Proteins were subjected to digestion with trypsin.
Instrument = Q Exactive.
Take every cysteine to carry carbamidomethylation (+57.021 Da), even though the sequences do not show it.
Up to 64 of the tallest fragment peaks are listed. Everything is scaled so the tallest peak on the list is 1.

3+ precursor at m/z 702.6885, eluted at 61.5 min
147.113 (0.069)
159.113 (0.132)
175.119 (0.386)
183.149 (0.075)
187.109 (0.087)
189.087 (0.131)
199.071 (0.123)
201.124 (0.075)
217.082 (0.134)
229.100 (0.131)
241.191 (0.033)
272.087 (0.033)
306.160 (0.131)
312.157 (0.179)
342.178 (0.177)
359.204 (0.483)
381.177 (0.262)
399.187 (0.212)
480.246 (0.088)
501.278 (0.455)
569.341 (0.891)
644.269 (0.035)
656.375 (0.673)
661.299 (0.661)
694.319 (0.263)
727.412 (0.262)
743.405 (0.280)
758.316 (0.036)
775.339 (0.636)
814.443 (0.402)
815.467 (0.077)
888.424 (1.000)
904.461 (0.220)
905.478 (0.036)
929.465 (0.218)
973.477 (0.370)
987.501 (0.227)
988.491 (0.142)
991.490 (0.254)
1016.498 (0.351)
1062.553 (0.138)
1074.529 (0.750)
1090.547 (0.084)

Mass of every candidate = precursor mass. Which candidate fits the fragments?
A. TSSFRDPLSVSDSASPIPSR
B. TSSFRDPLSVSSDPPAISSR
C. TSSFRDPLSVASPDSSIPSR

A - TSSFRDPLSVSDSASPIPSR.

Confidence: very strong, 99%
Identified fragments:
569.341: y5
656.375: y6
359.204: y3
814.443: y8
175.119: y1
973.477: b9-H2O
1016.498: y10
694.319: b6
727.412: y7
991.490: b9
904.461: b8
929.465: y9
342.178: y3-NH3
1062.553: a10
159.113: int(SV-CO)
189.087: b2
187.109: int(SV)
1090.547: b10
201.124: int(LS)
Another precursor seems to contribute: ESISVLNPEEMR, charge 2, m/z 702.35; its peaks: b2 217.082, y2 306.160, y5 661.299, y6 775.339, y7 888.424, y9 1074.529